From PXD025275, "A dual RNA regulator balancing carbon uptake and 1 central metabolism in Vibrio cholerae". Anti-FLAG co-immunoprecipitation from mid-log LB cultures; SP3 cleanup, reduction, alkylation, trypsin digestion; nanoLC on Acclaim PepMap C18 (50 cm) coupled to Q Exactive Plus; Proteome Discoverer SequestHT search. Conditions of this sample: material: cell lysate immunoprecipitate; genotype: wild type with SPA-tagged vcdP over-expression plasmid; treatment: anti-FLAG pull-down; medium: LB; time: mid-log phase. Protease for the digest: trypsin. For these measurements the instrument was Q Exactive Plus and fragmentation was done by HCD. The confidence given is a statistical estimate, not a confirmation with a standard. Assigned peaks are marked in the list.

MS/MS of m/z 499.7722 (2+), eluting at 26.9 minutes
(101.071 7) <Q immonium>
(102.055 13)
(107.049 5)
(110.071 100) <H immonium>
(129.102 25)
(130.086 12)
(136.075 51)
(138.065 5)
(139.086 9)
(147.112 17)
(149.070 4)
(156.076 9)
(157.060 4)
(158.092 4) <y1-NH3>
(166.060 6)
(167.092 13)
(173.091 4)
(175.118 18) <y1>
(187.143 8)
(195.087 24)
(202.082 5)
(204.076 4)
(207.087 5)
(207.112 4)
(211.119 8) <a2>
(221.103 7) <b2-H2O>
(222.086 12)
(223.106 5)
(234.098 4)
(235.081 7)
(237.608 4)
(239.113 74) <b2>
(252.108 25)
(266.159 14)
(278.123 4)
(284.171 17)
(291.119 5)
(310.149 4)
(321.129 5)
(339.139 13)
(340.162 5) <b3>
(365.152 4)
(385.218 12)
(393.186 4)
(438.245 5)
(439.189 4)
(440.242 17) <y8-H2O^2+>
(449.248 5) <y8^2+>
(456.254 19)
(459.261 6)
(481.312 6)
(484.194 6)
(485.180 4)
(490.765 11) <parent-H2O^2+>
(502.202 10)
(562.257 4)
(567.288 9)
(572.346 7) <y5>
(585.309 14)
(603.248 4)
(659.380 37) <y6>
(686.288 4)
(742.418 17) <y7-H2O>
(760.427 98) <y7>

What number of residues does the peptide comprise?
The peptide has 9 residues.

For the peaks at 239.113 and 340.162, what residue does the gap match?
The spacing of 101.049 matches threonine (T), whose residue mass is 101.048.

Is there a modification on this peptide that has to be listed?
Negative.

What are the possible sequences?
1) THTSGVQIR: 0.99

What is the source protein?
Phenylalanine--tRNA ligase alpha subunit (pheS, Q9KSN7), residues 168 to 176.